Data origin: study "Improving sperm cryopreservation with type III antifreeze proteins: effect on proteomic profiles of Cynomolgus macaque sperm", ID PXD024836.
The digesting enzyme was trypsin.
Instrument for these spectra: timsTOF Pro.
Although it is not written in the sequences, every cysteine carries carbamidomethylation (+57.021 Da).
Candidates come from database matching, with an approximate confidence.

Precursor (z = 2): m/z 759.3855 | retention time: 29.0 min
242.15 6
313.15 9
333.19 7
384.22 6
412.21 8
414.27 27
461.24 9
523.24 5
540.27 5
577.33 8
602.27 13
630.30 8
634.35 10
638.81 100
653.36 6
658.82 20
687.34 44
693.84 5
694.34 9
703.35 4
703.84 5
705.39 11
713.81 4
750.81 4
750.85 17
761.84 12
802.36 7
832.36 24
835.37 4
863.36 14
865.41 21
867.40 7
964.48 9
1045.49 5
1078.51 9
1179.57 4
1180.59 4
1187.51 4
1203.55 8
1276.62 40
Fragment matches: y4 = 414.27, y5 = 577.33, y6 = 634.35, y7 = 705.39, y8 = 865.41, y9 = 964.48, y10 = 1078.51, y11 = 1179.57, y12 = 1276.62, y12^2 = 638.81, b2 = 242.15, b6 = 653.36, y12-NH3^2 = 630.30, y13-H2O^2 = 693.84, y13-NH3^2 = 694.34, b8-NH3 = 867.40, internal PTN = 313.15, internal PTNV = 412.21
Proposed peptide: IQPTNVCAGYPLGK
Est. probability: 99%
Other possibilities: none
Modifications: only the fixed ones | Calculated monoisotopic mass: 1516.7708 Da | Error: -9.4 ppm | Backbone bonds with an ion: 9 of 13 | Order taken from the database: I1-Q2, P11-K14